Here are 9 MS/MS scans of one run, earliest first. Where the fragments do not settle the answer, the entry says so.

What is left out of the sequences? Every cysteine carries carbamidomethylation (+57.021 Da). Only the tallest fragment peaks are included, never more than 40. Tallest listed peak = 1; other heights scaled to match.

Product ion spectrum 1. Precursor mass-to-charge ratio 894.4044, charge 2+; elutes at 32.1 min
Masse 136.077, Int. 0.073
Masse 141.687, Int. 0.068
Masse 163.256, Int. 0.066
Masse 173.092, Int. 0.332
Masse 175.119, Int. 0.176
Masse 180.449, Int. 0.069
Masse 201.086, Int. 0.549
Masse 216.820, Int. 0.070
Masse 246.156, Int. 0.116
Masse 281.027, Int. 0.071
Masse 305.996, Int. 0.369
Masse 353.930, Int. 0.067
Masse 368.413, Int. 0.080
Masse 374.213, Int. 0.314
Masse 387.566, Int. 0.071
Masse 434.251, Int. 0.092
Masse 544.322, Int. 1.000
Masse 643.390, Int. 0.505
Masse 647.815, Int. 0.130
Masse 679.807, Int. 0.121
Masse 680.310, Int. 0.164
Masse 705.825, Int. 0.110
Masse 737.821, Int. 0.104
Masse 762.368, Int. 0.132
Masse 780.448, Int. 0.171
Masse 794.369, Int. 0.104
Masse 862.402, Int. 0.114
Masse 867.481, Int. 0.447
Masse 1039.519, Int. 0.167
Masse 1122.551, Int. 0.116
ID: AEIDGDM[Oxidation]GDSHVGLQAR selected as M+1
Estimated probability: 0.99
Measured neutral mass: 1786.794 Da (M+1 peak)
Ion assignments:
y5	544.32
b2	201.09
y6	643.39
y8	867.48
a2	173.09
y3	374.21
y1	175.12
y7	780.45
y10	1039.52
y13²⁺ isotope	680.31
y13²⁺	679.81
y2	246.16
y8²⁺	434.25

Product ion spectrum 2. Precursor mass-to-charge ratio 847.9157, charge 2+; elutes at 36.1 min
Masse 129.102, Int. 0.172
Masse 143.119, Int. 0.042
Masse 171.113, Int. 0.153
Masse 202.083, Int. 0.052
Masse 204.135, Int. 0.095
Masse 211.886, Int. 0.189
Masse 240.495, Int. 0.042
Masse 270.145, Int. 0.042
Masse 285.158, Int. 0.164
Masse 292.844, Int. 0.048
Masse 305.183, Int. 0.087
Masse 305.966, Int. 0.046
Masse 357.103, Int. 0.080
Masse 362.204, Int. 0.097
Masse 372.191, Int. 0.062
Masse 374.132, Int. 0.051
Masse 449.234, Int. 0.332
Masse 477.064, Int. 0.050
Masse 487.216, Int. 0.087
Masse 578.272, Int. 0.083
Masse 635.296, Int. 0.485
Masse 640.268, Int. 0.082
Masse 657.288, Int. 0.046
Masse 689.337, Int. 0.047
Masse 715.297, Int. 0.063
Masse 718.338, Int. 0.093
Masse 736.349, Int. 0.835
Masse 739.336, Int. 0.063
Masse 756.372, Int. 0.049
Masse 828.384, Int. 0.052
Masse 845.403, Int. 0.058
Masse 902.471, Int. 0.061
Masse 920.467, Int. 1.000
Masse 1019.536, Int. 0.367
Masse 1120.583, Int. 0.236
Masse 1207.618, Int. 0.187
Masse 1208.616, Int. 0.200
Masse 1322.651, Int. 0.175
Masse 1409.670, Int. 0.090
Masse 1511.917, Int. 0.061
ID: IGNSDSTVAITGESGTGK selected as M+1
Estimated probability: 0.99
Measured neutral mass: 1693.817 Da (M+1 peak)
Ion assignments:
y10	920.47
y8	736.35
y7	635.30
y11	1019.54
y5	449.23
y12	1120.58
y13 isotope	1208.62
y13	1207.62
y14	1322.65
y1-H2O	129.10
b3	285.16
b2	171.11
y4	362.20
y2	204.14
y8-H2O	718.34
y15	1409.67
b5	487.22
y3	305.18
y6	578.27
b4	372.19
y10-H2O	902.47
b9	845.40
b9-NH3	828.38
NS internal	202.08
GNSD internal	374.13
b7-H2O	657.29
a2	143.12

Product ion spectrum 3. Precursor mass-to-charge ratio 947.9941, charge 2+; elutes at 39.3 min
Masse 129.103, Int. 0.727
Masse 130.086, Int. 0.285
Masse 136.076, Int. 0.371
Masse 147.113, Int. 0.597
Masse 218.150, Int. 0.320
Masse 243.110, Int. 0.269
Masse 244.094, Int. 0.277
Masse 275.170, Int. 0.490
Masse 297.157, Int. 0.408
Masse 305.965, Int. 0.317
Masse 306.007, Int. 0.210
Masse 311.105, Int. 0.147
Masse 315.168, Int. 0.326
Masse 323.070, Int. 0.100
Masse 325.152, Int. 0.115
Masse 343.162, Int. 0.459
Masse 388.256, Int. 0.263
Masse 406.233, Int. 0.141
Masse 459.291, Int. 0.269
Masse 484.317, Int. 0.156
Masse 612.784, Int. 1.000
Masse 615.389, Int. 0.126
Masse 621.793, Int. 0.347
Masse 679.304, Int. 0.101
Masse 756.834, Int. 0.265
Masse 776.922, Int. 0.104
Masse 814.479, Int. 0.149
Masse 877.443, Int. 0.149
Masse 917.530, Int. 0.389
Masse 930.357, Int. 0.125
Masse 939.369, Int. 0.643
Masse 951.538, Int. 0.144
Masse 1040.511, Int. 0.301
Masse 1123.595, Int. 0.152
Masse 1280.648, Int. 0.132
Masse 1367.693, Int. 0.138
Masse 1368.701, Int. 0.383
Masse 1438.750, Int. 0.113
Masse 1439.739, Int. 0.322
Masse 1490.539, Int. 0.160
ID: AN[Deamidated]GVIASSAGNHAQGVALGAK selected as M+1
Estimated probability: 0.70
Also possible: ANGVIASSAGN[Deamidated]HAQGVALGAK selected as M+1 (confidence 0.20)
Measured neutral mass: 1893.974 Da (M+1 peak)
Ion assignments, assuming the first:
y1-H2O	129.10
y1	147.11
y3	275.17
b4	343.16
y15 isotope	1368.70
a4	315.17
y2	218.15
y1-NH3	130.09
b3	244.09
y5	459.29
AGN internal	243.11
y4	388.26
y9	814.48
y10	951.54
y15	1367.69
y14	1280.65
y7	615.39
b4-H2O	325.15
y16	1438.75

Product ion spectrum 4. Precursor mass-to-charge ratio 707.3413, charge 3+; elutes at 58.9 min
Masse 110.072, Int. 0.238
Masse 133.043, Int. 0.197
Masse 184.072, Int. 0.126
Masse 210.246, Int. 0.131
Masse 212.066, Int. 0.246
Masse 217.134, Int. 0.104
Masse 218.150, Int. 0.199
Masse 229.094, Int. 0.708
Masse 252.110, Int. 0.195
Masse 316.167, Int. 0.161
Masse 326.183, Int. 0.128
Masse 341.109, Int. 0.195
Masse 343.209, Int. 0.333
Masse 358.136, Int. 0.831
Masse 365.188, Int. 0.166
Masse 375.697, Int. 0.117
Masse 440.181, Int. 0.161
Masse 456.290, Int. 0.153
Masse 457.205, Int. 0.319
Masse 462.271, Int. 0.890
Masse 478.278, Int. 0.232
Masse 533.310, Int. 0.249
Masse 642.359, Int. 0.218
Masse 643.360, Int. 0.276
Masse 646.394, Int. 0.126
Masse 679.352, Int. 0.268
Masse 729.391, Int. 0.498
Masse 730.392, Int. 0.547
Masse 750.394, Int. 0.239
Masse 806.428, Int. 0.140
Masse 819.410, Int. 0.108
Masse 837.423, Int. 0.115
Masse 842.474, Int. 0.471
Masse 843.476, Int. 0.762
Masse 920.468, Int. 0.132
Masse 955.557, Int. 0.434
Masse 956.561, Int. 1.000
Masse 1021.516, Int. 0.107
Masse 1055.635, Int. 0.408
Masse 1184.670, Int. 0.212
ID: HNIISNASCTTNCLAPFAK selected as M+1
Estimated probability: 0.99
Measured neutral mass: 2119.002 Da (M+1 peak)
Ion assignments:
y4	462.27
b6	679.35
y5	533.31
b7	750.39
imm H	110.07
b4	478.28
y2	218.15
imm C(cam)	133.04
b2	252.11
APF internal	316.17
y7	806.43
y8	920.47
y6	646.39
b7²⁺	375.70
b8	837.42
b8-H2O	819.41
y9	1021.52

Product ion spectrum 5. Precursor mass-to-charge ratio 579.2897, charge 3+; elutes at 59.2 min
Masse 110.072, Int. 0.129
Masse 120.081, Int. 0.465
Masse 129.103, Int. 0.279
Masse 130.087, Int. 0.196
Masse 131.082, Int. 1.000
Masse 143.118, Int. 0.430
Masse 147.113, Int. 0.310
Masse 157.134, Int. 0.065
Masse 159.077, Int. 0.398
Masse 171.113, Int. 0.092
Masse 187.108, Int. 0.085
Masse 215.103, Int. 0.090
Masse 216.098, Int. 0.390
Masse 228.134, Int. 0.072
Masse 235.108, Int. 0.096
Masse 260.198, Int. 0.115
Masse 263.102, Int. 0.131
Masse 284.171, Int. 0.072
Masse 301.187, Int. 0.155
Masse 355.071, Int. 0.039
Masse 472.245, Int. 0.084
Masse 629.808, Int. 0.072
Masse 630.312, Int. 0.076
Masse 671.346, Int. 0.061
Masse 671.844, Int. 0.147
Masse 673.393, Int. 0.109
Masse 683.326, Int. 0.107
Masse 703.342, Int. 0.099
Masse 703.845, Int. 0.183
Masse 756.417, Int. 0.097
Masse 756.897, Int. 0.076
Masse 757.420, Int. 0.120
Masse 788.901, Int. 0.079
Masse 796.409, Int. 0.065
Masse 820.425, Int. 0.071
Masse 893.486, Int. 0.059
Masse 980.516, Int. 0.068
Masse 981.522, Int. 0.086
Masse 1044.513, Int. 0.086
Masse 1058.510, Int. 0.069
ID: SAGIFDVSHM[Oxidation]GEVQIK selected as M+2
Estimated probability: 0.99
Measured neutral mass: 1734.847 Da (M+2 peak)
Ion assignments:
a2	131.08
imm F	120.08
GI-CO internal	143.12
b2	159.08
b3	216.10
y1	147.11
y1-H2O	129.10
y1-NH3	130.09
y12²⁺ isotope	703.85
y12-CH4SO²⁺ isotope	671.84
FD internal	263.10
imm H	110.07
y2	260.20
y6	673.39
y12²⁺	703.34
FD-CO internal	235.11
GI internal	171.11
DV internal	215.10
y9-CH4SO isotope	981.52
y9	1044.51
VS internal	187.11
y11²⁺ isotope	630.31
VQ internal	228.13
y11²⁺	629.81
y7	820.43
y9-CH4SO	980.52
y12-CH4SO²⁺	671.35
y8-CH4SO	893.49

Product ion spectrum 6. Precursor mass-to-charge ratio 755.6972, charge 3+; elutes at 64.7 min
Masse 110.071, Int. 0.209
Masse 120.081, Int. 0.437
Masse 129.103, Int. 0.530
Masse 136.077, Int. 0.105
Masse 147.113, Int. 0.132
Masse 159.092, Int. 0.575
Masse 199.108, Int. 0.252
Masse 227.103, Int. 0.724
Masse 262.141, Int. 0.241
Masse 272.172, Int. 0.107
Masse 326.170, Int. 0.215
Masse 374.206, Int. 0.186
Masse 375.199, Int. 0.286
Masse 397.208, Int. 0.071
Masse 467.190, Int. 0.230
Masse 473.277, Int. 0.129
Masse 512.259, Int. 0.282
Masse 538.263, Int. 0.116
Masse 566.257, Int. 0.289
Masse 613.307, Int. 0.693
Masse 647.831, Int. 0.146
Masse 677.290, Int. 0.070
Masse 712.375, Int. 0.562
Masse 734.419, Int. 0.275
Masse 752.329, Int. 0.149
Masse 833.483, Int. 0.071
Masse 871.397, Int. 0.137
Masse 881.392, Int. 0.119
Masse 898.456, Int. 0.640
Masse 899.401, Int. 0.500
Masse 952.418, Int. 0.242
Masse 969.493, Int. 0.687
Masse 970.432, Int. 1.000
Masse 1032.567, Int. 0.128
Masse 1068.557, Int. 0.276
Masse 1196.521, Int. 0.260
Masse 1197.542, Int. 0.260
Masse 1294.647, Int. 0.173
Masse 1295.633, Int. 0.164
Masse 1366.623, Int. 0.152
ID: EAEHVEGFAPEVAWVTHGGNK selected as M+1
Estimated probability: 0.99
Measured neutral mass: 2264.070 Da (M+1 peak)
Ion assignments:
b9	970.43
PE internal	227.10
y6	613.31
y9	969.49
y8	898.46
imm W	159.09
y7	712.38
y1-H2O	129.10
b8	899.40
imm F	120.08
b5	566.26
y4	375.20
y5	512.26
y10	1068.56
b11	1196.52
PE-CO internal	199.11
b9-H2O	952.42
b4	467.19
PEV internal	326.17
imm H	110.07
y12	1294.65
b13	1366.62
b7	752.33
y12²⁺	647.83
a8	871.40
y1	147.11
b8-H2O	881.39
a5	538.26
APEV internal	397.21
b6-H2O	677.29

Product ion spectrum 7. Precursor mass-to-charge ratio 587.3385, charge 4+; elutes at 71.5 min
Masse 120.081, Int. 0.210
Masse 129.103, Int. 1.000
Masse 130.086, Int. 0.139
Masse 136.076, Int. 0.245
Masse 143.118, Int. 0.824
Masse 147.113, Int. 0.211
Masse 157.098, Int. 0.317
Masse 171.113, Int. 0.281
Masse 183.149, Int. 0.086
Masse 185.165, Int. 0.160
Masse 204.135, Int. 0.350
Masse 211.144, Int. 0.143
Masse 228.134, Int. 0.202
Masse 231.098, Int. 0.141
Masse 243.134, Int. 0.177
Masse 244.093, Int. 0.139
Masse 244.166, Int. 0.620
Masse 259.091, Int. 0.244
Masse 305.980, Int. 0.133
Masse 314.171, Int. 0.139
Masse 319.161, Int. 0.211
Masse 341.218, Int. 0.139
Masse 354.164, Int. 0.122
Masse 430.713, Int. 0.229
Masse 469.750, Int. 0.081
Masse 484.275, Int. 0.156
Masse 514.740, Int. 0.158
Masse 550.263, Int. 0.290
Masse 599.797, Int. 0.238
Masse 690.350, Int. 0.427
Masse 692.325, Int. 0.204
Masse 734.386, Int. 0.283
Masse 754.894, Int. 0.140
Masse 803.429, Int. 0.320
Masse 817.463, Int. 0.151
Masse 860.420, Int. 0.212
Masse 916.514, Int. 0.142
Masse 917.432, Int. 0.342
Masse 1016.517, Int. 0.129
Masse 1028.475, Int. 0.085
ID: AVIEAIKLPLVVAGSGNHEKDGK selected as M+1
Estimated probability: 0.90
Measured neutral mass: 2345.325 Da (M+1 peak)
Ion assignments:
y1-H2O	129.10
a2	143.12
y2	204.14
y11²⁺	550.26
b2	171.11
y12²⁺	599.80
y1	147.11
y3	319.16
VAG internal	228.13
y10²⁺	514.74
b5	484.28
IEA internal	314.17
y1-NH3	130.09
y10	1028.48

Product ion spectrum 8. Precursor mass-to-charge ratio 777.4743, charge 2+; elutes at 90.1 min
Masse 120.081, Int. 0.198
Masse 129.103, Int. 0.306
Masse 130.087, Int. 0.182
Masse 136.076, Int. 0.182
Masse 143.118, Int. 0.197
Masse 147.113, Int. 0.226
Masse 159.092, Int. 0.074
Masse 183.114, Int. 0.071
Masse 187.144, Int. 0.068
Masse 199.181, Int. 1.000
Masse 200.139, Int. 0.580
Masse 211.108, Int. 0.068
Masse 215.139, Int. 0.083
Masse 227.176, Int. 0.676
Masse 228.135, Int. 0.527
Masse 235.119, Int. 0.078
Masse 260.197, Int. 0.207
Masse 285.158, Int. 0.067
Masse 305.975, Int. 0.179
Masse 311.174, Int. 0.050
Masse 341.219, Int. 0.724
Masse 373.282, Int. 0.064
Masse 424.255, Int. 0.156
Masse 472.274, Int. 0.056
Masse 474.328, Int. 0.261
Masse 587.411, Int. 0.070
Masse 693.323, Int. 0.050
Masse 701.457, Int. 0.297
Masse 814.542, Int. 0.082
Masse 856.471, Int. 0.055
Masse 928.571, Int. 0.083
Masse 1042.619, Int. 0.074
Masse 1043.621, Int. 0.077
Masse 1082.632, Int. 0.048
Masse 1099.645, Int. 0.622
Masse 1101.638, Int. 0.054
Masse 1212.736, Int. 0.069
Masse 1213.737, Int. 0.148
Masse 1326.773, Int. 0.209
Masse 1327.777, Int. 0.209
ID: IINLGNNINLTLIK selected as M+1
Estimated probability: 0.99
Measured neutral mass: 1552.934 Da (M+1 peak)
Ion assignments:
a2	199.18
b3	341.22
b2	227.18
y10	1099.65
IN-CO internal	200.14
IN internal	228.14
y1-H2O	129.10
y6	701.46
y4	474.33
y1	147.11
y12	1326.77
y12 isotope	1327.78
y2	260.20
y1-NH3	130.09
y11 isotope	1213.74
LT internal	215.14
y7	814.54
y9 isotope	1043.62
y9	1042.62
y5	587.41
y11	1212.74
LT-CO internal	187.14
NLG internal	285.16
y3	373.28
y10-NH3	1082.63

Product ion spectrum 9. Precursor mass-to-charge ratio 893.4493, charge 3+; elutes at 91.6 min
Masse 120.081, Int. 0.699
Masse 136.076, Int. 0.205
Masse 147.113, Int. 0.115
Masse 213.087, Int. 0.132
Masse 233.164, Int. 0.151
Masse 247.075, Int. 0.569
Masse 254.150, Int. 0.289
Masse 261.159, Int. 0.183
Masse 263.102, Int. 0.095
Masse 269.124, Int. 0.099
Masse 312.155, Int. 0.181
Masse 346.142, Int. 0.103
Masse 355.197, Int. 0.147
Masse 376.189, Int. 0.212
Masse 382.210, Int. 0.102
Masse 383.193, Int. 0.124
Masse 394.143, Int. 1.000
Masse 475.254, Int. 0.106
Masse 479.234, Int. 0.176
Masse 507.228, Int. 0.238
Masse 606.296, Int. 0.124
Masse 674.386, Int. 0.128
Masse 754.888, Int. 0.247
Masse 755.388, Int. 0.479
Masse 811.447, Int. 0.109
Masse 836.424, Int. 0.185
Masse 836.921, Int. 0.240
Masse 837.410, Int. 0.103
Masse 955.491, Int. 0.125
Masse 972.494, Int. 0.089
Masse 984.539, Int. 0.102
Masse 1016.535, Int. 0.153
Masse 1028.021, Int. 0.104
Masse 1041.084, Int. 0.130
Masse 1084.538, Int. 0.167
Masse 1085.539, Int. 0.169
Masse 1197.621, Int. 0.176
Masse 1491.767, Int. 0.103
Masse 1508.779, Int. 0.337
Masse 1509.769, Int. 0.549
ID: MDFLVQGTIYPDVIESGHGNAATIK selected as M+2
Estimated probability: 0.98
Measured neutral mass: 2677.326 Da (M+2 peak)
Ion assignments:
b3	394.14
imm F	120.08
b2	247.08
y15 isotope	1509.77
y15²⁺ isotope	755.39
y15	1508.78
y15²⁺	754.89
y16²⁺ isotope	836.92
b4	507.23
DFL internal	376.19
imm Y	136.08
y16²⁺	836.42
FL internal	261.16
PDV internal	312.16
a4	479.23
y12	1197.62
y11 isotope	1085.54
y11	1084.54
FL-CO internal	233.16
PD internal	213.09
y7	674.39
y10	955.49
b5	606.30
y1	147.11
y8	811.45
DFLV internal	475.25
DF internal	263.10

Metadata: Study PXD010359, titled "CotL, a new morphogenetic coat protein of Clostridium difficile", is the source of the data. The sample comes from Clostridioides difficile 630. Sample details: strain: 630; material: spores; extract: total spore proteins, urea 8 M. Proteolytic enzyme: trypsin. Instrument and fragmentation method: Q Exactive HF, HCD.